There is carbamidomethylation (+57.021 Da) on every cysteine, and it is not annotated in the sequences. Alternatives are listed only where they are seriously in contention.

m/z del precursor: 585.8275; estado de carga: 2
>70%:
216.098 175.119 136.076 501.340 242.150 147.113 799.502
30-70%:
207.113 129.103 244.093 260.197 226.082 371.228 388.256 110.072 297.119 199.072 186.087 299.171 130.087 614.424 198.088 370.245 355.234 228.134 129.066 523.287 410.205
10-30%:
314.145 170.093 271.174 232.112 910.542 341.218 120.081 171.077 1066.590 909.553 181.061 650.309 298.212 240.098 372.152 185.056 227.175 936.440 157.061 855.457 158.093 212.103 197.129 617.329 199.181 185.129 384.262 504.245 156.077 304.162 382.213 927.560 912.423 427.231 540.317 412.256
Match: NEQGQLIQIK
Estimated probability: 50%
Lower-ranked matches: NEQGQIIQLK [50%]
Leucine and isoleucine cannot be told apart here.
Measured neutral mass: 1169.640 Da
What each peak is for the leading candidate: 147.11 [y1] | 260.20 [y2] | 388.26 [y3] | 501.34 [y4] | 614.42 [y5] | 799.50 [y7] | 927.56 [y8] | 244.09 [b2] | 372.15 [b3] | 129.10 [y1-18] | 130.09 [y1-17] | 370.25 [y3-18] | 371.23 [y3-17] | 910.54 [y8-17] | 226.08 [b2-18] | 216.10 [a2] | 299.17 [int GQL] | 314.15 [int QGQ] | 355.23 [int QLI] | 412.26 [int GQLI] | 427.23 [int QGQL]

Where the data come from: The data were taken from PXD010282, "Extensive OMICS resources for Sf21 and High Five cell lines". The study covers Spodoptera frugiperda and Trichoplusia ni. Sample conditions: strain: Sf21; material: cells; extract: tryptic peptides, high pH reversed-phase prefractionated; method: MaxQuant Andromeda peak list, HCD FTMS. Cleavage enzyme: trypsin. Peaks come from MaxQuant's processed lists, in which most multiply charged fragments are given as 1+.